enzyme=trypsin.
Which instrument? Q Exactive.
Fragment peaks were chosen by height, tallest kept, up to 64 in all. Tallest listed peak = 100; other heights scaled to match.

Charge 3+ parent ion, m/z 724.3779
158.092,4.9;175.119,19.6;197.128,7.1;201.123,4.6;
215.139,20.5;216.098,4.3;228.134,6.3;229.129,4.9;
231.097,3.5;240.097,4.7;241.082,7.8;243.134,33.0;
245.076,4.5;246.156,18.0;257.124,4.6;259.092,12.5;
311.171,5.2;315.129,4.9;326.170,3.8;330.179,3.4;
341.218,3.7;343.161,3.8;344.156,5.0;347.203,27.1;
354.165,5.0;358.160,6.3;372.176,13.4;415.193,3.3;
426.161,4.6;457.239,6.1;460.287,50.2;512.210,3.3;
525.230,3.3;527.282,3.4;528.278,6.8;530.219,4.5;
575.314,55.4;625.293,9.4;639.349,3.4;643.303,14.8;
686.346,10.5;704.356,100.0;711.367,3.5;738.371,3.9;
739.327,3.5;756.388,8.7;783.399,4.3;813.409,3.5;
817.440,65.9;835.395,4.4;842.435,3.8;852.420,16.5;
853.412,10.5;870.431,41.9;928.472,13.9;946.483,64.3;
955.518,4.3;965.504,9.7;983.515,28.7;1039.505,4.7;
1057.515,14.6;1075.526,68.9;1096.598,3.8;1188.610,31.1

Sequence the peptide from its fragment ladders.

A precursor at m/z 724.3779 with charge 3+ means a neutral mass of 2170.112 Da.

y ions in order from the C-terminus, measured from water plus a proton (19.018):
y1 175.119: +156.101 = R
y2 246.156: +71.037 = A
y3 347.203: +101.047 = T
y4 460.287: +113.084 = L/I
y5 575.314: +115.027 = D
y6 704.356: +129.042 = E
y7 817.440: +113.084 = L/I
y8 946.483: +129.043 = E
y9 1075.526: +129.043 = E
y10 1188.610: +113.084 = L/I
Delta (MH+ - last y): 982.51 = a stretch of undetermined residues

b ions read from the N-terminal end; the starting point is a proton (1.007):
b2 201.123: +200.116 = maybe L/I + S, or T + V; order not shown
b4 457.239: +256.116 = a gap consistent with Q + Q
b5 528.278: +71.039 = A
b6 643.303: +115.025 = D
b7 756.388: +113.085 = L/I
b8 813.409: +57.021 = G
b9 870.431: +57.022 = G
b10 983.515: +113.084 = L/I
b11 1096.598: +113.083 = L/I

Combined: (200.116 Da)(256.116 Da)ADLGGLLEELEDLTAR. These steps give only the mass of each gap. L stands for leucine or isoleucine, which have the same mass.

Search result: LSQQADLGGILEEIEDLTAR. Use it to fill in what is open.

LS weighs 200.116, for the gap of 200.116.
QQ weighs 256.117, for the gap of 256.116.
Its calculated mass is 2170.112 Da, and the precursor gives 2170.112.

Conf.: 0.99
Fragment annotation:
158.092 → y1-NH3
175.119 → y1
197.128 → int. LT-H2O
201.123 → b2
215.139 → int. LT
216.098 → int. SQ
228.134 → int. LGG
229.129 → y2-NH3
231.097 → int. EE-CO
241.082 → int. EE-H2O
243.134 → int. LE
245.076 → int. ED
246.156 → y2
257.124 → int. QQ
259.092 → int. EE
311.171 → b3-H2O
315.129 → int. QAD
330.179 → y3-NH3
341.218 → int. LGGI
343.161 → int. DLGG
344.156 → int. SQQ
347.203 → y3
354.165 → int. LEE-H2O
358.160 → int. IED
372.176 → int. LEE
415.193 → int. SQQA
457.239 → b4
460.287 → y4
528.278 → b5
575.314 → y5
625.293 → b6-H2O
643.303 → b6
686.346 → y6-H2O
704.356 → y6
738.371 → b7-H2O
756.388 → b7
813.409 → b8
817.440 → y7
842.435 → a9
852.420 → b9-H2O
853.412 → b9-NH3
870.431 → b9
928.472 → y8-H2O
946.483 → y8
955.518 → a10
965.504 → b10-H2O
983.515 → b10
1057.515 → y9-H2O
1075.526 → y9
1096.598 → b11
1188.610 → y10